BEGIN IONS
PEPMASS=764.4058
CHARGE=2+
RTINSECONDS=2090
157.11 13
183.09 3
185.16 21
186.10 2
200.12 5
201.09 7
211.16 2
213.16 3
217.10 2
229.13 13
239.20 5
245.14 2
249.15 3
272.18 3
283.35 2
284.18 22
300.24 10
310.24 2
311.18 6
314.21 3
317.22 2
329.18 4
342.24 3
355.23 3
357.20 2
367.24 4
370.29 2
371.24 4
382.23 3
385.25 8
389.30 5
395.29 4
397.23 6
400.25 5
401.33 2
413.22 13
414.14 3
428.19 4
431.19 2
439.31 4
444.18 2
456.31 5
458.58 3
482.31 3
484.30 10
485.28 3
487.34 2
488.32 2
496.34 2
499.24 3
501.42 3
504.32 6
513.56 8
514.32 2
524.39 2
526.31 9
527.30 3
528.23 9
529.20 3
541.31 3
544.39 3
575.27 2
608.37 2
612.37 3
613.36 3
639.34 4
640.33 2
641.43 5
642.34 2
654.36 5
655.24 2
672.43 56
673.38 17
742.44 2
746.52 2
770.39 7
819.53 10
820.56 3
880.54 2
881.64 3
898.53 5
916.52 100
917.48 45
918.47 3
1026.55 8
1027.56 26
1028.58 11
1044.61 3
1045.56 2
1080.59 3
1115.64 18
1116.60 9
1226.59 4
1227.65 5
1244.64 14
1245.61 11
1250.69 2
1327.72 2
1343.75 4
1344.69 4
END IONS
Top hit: ALVEAQPFPADLEK
How sure: 99%
Other possibilities: none in contention
PTMs: none; Formula: C70H110N16O22; Mass error: -0.7 ppm; Matched intensity: 68%; Bond coverage: 10 of 13; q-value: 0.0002; Residues the ladder does not order: A1-L2, L12-K14
Peak assignments: 389.30 [y3], 504.32 [y4], 575.27 [y5], 672.43 [y6], 819.53 [y7], 916.52 [y8], 1044.61 [y9], 1115.64 [y10], 1244.64 [y11], 1343.75 [y12], 185.16 [b2], 284.18 [b3], 413.22 [b4], 484.30 [b5], 612.37 [b6], 371.24 [y3-H2O], 487.34 [y4-NH3], 654.36 [y6-H2O], 898.53 [y8-H2O], 1026.55 [y9-H2O], 1027.56 [y9-NH3], 1226.59 [y11-H2O], 1227.65 [y11-NH3], 395.29 [b4-H2O], 157.11 [a2], 385.25 [a4], 456.31 [a5], 414.14 [b4 isotope], 485.28 [b5 isotope], 655.24 [y6-H2O isotope], 673.38 [y6 isotope], 820.56 [y7 isotope], 917.48 [y8 isotope], 1028.58 [y9-NH3 isotope], 1045.56 [y9 isotope], 1116.60 [y10 isotope], 1245.61 [y11 isotope], 1344.69 [y12 isotope]

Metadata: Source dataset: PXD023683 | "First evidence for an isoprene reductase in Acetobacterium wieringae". The sample: organism: enrichment culture (Acetobacterium wieringae and Comamonas sp.); material: cells; medium: H2/bicarbonate minimal medium; treatment: no isoprene; time: 10 days. Proteins were subjected to digestion with trypsin. The instrument was Orbitrap Fusion Lumos, and the fragmentation method was HCD. Fragment m/z values are accurate only to about 0.5.